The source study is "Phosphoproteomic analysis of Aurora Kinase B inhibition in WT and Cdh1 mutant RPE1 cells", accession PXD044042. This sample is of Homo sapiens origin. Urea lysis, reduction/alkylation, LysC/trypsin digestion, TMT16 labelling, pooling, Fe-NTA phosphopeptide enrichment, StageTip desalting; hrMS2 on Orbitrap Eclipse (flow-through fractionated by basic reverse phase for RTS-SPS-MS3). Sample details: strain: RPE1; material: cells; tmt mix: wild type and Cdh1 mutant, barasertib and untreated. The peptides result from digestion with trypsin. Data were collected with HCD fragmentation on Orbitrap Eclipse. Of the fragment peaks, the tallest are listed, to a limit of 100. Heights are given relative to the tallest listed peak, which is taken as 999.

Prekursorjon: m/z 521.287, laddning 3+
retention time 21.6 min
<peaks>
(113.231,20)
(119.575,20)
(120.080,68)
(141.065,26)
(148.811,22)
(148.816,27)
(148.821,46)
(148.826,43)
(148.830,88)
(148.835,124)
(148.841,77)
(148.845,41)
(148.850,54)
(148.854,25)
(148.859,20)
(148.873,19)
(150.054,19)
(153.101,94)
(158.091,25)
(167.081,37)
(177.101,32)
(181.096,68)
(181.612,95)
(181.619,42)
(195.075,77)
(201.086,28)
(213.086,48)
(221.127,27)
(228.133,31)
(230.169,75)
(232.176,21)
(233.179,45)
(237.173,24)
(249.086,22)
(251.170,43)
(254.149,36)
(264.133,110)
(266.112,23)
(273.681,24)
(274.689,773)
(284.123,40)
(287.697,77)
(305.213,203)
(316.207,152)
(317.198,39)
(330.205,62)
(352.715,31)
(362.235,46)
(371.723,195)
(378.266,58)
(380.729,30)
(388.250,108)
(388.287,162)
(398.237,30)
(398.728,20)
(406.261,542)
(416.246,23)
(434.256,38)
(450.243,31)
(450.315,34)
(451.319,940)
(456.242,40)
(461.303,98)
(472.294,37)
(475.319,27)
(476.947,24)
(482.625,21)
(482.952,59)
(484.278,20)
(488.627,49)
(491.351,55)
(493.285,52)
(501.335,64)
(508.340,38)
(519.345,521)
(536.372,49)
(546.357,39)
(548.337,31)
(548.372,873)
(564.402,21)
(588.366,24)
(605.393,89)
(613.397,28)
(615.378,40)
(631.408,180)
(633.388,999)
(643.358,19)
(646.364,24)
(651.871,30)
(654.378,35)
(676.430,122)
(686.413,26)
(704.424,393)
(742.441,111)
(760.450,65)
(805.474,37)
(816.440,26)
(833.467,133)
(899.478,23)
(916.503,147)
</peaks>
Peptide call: [TMTpro]-TLNAET[Phospho]PK[TMTpro]
Probability: 0.99
Share of listed intensity explained: 66%
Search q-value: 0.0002
Organism: Homo sapiens
Precursor neutral mass: 1560.839 Da
Stretches of unproven order: none
Peak annotations: b(3) = 633.388; y(1) = 451.319; y(2) = 548.372; y(2)^2 = 274.689; b(1) = 406.261; b(2) = 519.345; b(4) = 704.424; intact tag = 305.213; y(3)-H3PO4 = 631.408; y(3)-H3PO4^2 = 316.207; b(6)-H3PO4 = 916.503; b(5) = 833.467; a(4) = 676.430; a(3) = 605.393; y(4)-H3PO4 = 760.450; b(2)-H2O = 501.335; a(1) = 378.266; a(2) = 491.351; precursor-H3PO4^3 = 488.627; b(3)-H2O = 615.378; a(5) = 805.474; int(LN) = 228.133; y(4)-H3PO4^2 = 380.729; int(AE) = 201.086; b(5)-NH3 = 816.440; b(4)-H2O = 686.413; y(5)-H3PO4^2 = 416.246